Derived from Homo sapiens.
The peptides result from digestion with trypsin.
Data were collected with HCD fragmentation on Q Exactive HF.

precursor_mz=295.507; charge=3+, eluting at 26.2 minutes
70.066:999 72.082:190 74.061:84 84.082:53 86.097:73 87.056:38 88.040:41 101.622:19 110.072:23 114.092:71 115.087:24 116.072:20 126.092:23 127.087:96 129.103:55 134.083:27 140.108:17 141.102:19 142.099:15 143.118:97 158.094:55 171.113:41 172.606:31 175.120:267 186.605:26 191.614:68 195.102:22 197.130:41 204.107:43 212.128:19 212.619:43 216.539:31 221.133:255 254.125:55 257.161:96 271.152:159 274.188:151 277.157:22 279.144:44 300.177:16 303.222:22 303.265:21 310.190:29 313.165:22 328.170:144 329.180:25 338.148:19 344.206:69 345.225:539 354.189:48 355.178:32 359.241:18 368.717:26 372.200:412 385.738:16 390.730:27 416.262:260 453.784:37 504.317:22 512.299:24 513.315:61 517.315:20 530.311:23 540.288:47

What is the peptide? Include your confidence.
NRTPAAVR - very strong, 99%

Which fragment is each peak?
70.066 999 imm. P
72.082 190 imm. V
74.061 84 imm. T
84.082 53 unassigned
86.097 73 unassigned
87.056 38 a1
88.040 41 unassigned
101.622 19 unassigned
110.072 23 unassigned
114.092 71 unassigned
115.087 24 unassigned
116.072 20 unassigned
126.092 23 unassigned
127.087 96 unassigned
129.103 55 unassigned
134.083 27 unassigned
140.108 17 unassigned
141.102 19 unassigned
142.099 15 unassigned
143.118 97 int(AV-CO)
158.094 55 y1-NH3
171.113 41 int(AV)
172.606 31 unassigned
175.120 267 y1
186.605 26 b3++
191.614 68 unassigned
195.102 22 unassigned
197.130 41 unassigned
204.107 43 unassigned
212.128 19 unassigned
212.619 43 unassigned
216.539 31 unassigned
221.133 255 unassigned
254.125 55 b2-NH3
257.161 96 y5++
271.152 159 b2
274.188 151 y2
277.157 22 unassigned
279.144 44 unassigned
300.177 16 unassigned
303.222 22 unassigned
303.265 21 unassigned
310.190 29 unassigned
313.165 22 unassigned
328.170 144 unassigned
329.180 25 unassigned
338.148 19 unassigned
344.206 69 a3
345.225 539 y3
354.189 48 b3-H2O
355.178 32 b3-NH3
359.241 18 unassigned
368.717 26 unassigned
372.200 412 b3
385.738 16 y7++
390.730 27 unassigned
416.262 260 y4
453.784 37 unassigned
504.317 22 unassigned
512.299 24 a5
513.315 61 y5
517.315 20 unassigned
530.311 23 unassigned
540.288 47 b5

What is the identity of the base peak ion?
The peak at m/z 70.066 is assigned to imm. P, which represents the immonium ion of proline.

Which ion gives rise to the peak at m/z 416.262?
m/z 416.262: y4, the last 4 residues (AAVR), charge 1+.

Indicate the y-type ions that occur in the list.
y1, y2, y3, y4, y5 and y7.

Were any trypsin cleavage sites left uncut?
The sequence shows 1: after R2.